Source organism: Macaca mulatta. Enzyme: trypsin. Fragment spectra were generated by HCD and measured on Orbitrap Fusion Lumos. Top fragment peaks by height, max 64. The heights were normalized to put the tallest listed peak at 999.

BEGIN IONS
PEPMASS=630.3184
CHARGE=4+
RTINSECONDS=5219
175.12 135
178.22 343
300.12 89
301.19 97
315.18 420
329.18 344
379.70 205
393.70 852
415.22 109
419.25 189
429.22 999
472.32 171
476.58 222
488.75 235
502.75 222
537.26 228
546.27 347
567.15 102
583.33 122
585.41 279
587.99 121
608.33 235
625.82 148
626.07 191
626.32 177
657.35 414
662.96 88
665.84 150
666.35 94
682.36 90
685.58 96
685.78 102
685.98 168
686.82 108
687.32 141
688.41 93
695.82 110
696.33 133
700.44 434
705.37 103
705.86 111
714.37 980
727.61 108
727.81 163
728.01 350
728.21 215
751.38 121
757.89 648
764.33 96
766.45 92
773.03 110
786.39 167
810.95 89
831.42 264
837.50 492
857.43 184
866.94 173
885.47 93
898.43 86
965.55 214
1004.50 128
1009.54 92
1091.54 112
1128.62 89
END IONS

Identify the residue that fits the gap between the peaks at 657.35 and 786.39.
The gap is 129.04, which matches glutamate (E), residue mass 129.04.

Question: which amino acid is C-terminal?
Arginine (R)

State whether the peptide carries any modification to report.
No reportable modification.

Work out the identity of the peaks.
y1+ +R at 175.12, y4+ +ALL at 472.32, y5+ +L at 585.41, y6+ +D at 700.44, y7+ +H at 837.50, y7++ at 419.25, y8+ +Q at 965.55, y9+ +Y at 1128.62, y10++ +S at 608.33, y11++ +D at 665.84, y12++ +P at 714.37, y12+++ at 476.58, y13++ +S at 757.89, y14++ +F at 831.42, y15++ +A at 866.94, b5+ at 657.35, b5++ at 329.18, b6+ +E at 786.39, b6++ at 393.70, b7+ +A at 857.43, b7++ at 429.22, b8+ +F at 1004.50, b8++ at 502.75, b9+ +S at 1091.54, b9++ at 546.27, b12++ +PDS at 695.82, y12-NH3++ at 705.86, b9-H2O++ at 537.26, b12-H2O++ at 686.82, prec-H2O++++ at 625.82, internal-SPD at 300.12, prec-H2O++++ isotope at 626.07, prec-H2O++++ 2nd isotope at 626.32, b12-H2O++ isotope at 687.32, b12++ isotope at 696.33

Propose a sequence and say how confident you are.
SYRLHEAFSPDSYQHDLALLR (very strong, 99%)